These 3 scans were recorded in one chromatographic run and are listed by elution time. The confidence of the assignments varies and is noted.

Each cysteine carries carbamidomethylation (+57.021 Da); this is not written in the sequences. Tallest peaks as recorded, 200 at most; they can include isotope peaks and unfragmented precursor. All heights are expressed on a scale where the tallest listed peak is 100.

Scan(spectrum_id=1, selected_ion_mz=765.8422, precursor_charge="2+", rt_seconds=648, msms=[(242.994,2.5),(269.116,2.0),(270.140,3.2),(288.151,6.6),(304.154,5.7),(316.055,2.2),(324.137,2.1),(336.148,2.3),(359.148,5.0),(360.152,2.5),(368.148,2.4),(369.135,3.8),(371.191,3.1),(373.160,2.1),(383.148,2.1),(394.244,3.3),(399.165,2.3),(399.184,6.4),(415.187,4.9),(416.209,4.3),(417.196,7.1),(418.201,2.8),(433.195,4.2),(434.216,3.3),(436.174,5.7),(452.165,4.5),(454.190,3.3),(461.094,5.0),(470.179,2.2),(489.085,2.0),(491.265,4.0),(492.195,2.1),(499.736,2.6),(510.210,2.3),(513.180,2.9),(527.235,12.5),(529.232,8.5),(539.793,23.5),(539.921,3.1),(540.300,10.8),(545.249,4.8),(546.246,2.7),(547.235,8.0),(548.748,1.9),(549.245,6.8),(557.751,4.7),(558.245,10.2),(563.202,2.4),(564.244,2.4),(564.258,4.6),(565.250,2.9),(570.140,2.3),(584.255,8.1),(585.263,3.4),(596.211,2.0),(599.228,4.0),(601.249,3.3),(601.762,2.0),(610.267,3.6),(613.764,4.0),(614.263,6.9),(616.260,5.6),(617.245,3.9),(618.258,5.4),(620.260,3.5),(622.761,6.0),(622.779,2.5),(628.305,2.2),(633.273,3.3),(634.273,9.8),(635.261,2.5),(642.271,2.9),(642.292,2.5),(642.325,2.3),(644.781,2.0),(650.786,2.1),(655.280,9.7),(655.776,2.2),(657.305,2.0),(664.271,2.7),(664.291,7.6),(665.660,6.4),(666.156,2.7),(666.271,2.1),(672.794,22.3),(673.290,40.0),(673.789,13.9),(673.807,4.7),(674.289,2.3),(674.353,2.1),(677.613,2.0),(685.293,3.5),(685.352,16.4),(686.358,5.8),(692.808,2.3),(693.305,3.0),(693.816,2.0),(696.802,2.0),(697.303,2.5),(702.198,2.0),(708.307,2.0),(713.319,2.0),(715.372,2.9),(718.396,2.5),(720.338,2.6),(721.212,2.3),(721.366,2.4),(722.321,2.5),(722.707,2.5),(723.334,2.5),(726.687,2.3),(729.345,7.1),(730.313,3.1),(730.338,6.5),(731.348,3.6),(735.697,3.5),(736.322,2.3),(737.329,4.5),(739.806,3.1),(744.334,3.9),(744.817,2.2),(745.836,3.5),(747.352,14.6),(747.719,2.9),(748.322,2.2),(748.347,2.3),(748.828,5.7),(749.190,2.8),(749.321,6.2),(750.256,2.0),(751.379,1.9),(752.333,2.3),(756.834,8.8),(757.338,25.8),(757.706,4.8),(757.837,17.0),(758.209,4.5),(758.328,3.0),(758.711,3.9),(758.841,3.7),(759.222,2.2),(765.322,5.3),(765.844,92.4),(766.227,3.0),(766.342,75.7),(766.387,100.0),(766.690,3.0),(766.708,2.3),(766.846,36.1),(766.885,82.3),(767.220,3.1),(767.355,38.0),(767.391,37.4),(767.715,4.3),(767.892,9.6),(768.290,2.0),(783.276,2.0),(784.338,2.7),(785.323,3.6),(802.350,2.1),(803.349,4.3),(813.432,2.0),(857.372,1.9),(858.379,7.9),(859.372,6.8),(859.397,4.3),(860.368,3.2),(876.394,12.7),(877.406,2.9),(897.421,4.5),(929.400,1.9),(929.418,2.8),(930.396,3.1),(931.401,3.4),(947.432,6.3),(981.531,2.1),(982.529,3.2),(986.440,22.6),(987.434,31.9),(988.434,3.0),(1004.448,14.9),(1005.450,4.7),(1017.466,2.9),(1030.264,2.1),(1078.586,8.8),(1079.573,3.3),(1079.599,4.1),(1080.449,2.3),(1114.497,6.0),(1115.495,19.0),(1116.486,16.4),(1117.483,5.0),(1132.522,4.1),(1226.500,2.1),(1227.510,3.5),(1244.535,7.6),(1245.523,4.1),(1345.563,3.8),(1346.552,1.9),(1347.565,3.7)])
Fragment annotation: no assignments
Best match: no peptide assigned

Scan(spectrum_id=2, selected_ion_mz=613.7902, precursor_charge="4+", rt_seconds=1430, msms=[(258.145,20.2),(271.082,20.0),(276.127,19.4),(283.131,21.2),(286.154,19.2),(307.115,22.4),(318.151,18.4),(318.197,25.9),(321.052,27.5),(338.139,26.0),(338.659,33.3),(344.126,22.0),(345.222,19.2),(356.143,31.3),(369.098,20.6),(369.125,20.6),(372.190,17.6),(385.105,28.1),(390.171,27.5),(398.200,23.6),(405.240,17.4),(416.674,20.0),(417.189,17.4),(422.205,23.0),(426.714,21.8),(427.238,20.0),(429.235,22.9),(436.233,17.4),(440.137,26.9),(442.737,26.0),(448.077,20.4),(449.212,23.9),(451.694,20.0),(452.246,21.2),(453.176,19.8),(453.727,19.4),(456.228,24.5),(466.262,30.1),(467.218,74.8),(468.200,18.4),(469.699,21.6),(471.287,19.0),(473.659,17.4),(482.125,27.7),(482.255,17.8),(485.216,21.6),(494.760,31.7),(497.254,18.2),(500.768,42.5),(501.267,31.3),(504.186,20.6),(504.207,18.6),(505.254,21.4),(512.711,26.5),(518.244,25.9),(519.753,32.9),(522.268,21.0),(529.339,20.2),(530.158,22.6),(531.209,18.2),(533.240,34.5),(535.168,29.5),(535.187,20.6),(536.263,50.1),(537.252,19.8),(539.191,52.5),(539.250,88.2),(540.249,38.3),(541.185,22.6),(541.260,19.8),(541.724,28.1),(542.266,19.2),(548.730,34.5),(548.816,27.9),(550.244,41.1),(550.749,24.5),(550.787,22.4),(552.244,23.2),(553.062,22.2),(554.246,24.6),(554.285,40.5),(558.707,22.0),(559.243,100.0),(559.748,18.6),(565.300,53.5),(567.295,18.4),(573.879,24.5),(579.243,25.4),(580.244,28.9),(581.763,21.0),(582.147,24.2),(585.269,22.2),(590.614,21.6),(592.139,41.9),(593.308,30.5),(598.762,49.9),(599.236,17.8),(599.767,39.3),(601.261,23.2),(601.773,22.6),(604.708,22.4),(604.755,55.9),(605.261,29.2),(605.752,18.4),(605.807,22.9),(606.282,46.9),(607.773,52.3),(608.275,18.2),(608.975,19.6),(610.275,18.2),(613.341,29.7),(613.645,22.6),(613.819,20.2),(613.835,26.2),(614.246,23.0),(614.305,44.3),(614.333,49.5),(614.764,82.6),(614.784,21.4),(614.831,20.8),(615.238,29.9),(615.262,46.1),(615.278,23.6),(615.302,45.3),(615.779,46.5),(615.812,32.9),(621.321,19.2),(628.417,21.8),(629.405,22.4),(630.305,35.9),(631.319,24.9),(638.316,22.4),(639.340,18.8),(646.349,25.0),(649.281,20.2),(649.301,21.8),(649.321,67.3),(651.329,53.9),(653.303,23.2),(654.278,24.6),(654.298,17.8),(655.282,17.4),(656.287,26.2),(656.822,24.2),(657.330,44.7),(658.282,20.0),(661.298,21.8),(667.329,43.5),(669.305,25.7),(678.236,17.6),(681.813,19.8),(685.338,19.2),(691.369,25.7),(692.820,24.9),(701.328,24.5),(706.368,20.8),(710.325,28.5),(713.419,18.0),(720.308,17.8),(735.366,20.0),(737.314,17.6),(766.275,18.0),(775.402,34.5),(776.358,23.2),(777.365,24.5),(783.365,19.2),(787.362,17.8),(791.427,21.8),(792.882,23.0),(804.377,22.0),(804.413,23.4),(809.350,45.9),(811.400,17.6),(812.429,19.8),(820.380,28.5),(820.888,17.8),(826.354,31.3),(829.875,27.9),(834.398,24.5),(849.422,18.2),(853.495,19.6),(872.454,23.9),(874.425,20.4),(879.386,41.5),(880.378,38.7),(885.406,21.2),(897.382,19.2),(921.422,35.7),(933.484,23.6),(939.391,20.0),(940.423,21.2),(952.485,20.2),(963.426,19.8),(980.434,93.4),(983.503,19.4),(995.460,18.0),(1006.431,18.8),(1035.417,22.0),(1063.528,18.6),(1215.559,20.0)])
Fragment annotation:
y5	539.250
y7	737.314
y9	879.386
y10	980.434
y11 2+	559.243
y12 2+	607.773
y15 3+	505.254
b4	467.218
b5	554.246
b6	667.329
b7 2+	398.200
b8 2+	426.714
y11-H2O 2+	550.244
y12-H2O 2+	598.762
y17-H2O 2+	820.380
b4-H2O	449.212
b6-H2O	649.321
b7-H2O	777.365
b8-H2O	834.398
b9-H2O	921.422
b10-NH3 2+	518.244
b11-H2O 2+	567.295
b17-H2O 2+	849.422
a6	639.340
y5 iso1	540.249
y11-H2O 2+ iso1	550.749
y11 2+ iso1	559.748
y12 2+ iso1	608.275
y17-H2O 2+ iso1	820.888
Best match: ESIHSIQGSIVSPHTAATN(-nh3)GGYSR - 30%

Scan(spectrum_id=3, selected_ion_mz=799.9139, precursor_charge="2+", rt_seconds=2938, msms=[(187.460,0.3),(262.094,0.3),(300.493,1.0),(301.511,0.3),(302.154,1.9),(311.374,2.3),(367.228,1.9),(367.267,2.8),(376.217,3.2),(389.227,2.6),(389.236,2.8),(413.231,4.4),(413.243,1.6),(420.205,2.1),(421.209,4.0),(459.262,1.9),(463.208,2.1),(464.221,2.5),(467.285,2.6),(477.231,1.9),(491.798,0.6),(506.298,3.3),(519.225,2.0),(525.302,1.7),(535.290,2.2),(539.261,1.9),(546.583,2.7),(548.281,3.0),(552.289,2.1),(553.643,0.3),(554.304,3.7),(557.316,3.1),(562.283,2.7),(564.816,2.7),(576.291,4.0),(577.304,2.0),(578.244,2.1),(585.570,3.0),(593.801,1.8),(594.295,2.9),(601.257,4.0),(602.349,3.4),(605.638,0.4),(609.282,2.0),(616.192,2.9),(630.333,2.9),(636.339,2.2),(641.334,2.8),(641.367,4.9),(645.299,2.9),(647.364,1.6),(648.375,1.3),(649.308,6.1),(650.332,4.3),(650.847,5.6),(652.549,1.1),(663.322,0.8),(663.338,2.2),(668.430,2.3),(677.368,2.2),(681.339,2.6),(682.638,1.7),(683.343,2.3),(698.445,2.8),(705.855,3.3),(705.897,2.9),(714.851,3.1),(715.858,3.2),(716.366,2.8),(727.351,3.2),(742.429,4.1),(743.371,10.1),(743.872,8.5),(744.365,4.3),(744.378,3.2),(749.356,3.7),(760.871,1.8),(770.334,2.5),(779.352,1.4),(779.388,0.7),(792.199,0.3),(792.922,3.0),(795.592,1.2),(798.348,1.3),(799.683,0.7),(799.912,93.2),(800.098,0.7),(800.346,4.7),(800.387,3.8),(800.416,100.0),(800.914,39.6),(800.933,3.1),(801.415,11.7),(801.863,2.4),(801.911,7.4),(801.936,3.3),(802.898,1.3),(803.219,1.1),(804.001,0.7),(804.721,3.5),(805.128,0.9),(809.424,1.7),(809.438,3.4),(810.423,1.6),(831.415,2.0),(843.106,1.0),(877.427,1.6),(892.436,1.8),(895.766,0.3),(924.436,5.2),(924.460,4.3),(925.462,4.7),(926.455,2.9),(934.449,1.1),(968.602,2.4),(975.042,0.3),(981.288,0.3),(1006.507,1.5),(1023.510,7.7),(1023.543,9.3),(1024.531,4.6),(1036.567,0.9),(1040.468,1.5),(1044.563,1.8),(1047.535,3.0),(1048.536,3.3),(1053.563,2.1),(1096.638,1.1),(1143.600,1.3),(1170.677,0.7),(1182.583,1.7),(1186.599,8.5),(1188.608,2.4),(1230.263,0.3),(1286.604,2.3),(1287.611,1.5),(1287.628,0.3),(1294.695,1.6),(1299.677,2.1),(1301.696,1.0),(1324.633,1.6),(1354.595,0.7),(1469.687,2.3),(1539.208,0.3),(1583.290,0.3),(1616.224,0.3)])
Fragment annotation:
y3	389.236
y5	681.339
y6	809.438
y7	924.460
y8	1023.543
y9	1186.599
y9 2+	593.801
y10	1299.677
y10 2+	650.332
y11 2+	714.851
y12 2+	743.371
b4	413.243
b5	576.291
b9	1047.535
y5-H2O	663.338
y8-NH3	1006.507
y10-H2O 2+	641.334
y11-H2O 2+	705.855
prec 2+	799.912
int KEY	421.209
y12 2+ iso1	743.872
y12 2+ iso2	744.378
y7 iso1	925.462
b9 iso1	1048.536
Best match: LGELYVDKEYLEK - 99%
Precursor mass error: -6.7 ppm; Specificity: one end was not made by the enzyme

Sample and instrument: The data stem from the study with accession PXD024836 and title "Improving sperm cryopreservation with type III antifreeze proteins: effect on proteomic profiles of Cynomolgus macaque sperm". The study asks how antifreeze protein III (AFP III) protects cynomolgus macaque sperm during cryopreservation. Sperm proteomes of three groups were compared: fresh sperm, sperm frozen-thawed without AFP III, and sperm frozen-thawed with 0.1 µg/ml AFP III. Experimental condition: organism: Macaca fascicularis; material: sperm. Proteolytic enzyme: trypsin. Measured on timsTOF Pro.